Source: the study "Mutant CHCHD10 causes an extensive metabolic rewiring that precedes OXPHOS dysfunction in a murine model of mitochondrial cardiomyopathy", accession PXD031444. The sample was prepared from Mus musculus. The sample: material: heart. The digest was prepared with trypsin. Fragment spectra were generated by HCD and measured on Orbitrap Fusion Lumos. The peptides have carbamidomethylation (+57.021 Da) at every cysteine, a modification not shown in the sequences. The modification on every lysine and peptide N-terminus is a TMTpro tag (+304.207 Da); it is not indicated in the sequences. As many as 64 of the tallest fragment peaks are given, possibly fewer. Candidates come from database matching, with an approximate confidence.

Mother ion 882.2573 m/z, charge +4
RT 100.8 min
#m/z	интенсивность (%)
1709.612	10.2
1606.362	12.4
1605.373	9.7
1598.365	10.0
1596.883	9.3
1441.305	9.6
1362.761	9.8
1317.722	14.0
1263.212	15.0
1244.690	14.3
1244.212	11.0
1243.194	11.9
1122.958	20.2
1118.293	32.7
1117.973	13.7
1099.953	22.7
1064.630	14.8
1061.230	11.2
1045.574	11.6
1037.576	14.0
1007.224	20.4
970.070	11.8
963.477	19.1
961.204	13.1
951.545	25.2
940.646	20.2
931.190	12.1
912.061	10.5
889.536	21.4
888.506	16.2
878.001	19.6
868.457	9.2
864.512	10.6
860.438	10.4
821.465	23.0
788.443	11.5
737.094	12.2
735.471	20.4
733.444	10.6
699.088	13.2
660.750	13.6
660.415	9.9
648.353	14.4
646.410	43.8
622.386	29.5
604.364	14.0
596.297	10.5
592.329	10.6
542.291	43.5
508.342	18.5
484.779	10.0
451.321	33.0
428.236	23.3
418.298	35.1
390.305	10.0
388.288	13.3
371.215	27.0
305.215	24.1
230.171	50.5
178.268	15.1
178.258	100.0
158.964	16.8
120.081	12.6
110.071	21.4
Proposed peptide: ILDSVGIEADDDRLNKVISELNGK [99%]
Molecular formula: C135[13C]21H264N34[15N]6O50 | Monoisotopic mass: 3524.9872 Da | Precursor mass error: +3.7 ppm | Bonds covered: 15 of 23 | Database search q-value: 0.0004 | Neutral mass: 3525.000 Da | Residues the ladder does not order: L2-D3, V5-G6, I7-D10, L14-K16
Fragment annotation:
mz,ion
451.321,y1
508.342,y2
622.386,y3
735.471,y4
864.512,y5
951.545,y6
1064.630,y7
912.061,y11++
660.415,y12+++
737.094,y14+++
418.298,b1
646.410,b3
733.444,b4
889.536,b6
1317.722,b10
788.443,b16+++
821.465,b17+++
931.190,b20+++
390.305,a1
878.001,precursor-NH3++++
305.215,cleaved tag
660.750,y12+++ isotope